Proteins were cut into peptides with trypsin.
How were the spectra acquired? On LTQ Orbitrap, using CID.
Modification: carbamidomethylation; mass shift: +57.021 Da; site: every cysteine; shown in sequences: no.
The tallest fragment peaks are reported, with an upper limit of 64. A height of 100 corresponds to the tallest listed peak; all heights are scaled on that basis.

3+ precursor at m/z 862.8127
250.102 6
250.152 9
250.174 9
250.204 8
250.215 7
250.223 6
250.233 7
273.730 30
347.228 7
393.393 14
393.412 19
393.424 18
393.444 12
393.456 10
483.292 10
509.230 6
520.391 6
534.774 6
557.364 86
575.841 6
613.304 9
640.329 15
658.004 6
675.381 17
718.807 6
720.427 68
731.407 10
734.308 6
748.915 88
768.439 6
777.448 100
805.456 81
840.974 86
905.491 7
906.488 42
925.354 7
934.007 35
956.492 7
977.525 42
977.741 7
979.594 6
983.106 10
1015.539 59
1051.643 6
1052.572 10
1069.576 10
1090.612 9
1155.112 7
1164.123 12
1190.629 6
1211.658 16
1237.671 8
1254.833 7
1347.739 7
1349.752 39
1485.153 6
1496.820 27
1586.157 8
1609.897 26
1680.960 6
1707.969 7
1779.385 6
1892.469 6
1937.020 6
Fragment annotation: none made
Proposed peptide: none found